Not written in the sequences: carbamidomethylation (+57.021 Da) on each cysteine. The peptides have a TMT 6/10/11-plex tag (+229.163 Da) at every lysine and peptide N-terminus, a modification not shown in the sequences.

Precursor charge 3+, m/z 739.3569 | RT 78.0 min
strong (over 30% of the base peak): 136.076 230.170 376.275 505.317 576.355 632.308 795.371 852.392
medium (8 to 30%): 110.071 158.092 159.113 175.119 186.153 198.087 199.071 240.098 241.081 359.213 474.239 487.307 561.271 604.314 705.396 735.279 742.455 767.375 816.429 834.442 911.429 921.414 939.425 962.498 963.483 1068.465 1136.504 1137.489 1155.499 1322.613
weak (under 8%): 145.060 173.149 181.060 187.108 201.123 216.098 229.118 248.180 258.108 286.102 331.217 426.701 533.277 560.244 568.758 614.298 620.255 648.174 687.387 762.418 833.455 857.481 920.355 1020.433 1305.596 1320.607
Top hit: EDSAYGSQ[+0.9840]SVEQEAEK (0.98)
Formula: C87[13C]8H148N20[15N]2O38
Calculated mass: 2215.0534 Da
Share of listed intensity explained: 77%
Bonds covered: 15 of 15
Species: Homo sapiens
Explained peaks: 136.076 imm. Y, 145.060 internal-GS, 159.113 internal-SV-CO, 187.108 internal-SV, 201.123 internal-VE-CO, 229.118 internal-VE, 230.170 whole tag, 240.098 internal-EQ-H2O, 258.108 internal-EQ, 331.217 a1, 359.213 b1, 376.275 y1, 474.239 b2, 487.307 y2-H2O, 505.317 y2, 533.277 a3, 561.271 b3, 576.355 y3, 604.314 a4, 614.298 b4-H2O, 632.308 b4, 687.387 y4-H2O, 705.396 y4, 767.375 a5, 795.371 b5, 816.429 y5-NH3, 833.455 y5, 852.392 b6, 911.429 a7, 921.414 b7-H2O, 939.425 b7, 962.498 y6, 1068.465 b8, 1137.489 b9-H2O, 1155.499 b9

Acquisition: Sample from Homo sapiens. Digestion: trypsin. Analysis was carried out on Q Exactive.